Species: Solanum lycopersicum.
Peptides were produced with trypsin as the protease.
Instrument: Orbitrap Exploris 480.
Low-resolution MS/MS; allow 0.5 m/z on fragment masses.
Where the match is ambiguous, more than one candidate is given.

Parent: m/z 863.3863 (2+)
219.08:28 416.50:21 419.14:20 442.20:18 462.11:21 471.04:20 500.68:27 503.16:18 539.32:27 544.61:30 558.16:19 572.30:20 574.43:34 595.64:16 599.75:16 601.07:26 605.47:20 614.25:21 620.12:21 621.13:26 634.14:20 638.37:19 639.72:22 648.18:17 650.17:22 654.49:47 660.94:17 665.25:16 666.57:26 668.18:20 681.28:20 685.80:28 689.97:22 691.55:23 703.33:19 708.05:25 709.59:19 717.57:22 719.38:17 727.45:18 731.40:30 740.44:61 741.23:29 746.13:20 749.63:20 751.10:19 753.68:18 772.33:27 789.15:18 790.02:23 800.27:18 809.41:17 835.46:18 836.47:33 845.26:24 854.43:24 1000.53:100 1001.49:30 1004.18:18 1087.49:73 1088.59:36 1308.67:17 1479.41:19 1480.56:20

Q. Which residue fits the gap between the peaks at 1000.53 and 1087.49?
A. The interval measures 86.96 and matches serine (S), residue mass 87.03.

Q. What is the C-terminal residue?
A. Residue: arginine (R).

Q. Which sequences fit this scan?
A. {"FVGDGYSHC(+57.02)EASGALR": "99%"}

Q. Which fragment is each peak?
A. 219.08 -> a2, 416.50 -> y4, 419.14 -> b4, 503.16 -> y5, 544.61 -> y10^2, 574.43 -> y6, 654.49 -> y12^2, 703.33 -> y7, 740.44 -> y14^2, 790.02 -> y15^2, 854.43 -> precursor-H2O^2, 1000.53 -> y9, 1001.49 -> y9 13C, 1087.49 -> y10, 1088.59 -> y10 13C

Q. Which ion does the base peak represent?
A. Assignment for m/z 1000.53: y9, i.e. the last 9 residues (HCEASGALR), charge 1+.

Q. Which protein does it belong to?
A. EGF-like calcium-binding domain-containing protein (LOC101261176, A0A3Q7IJ81), residues 454 to 469.

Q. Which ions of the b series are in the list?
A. b4.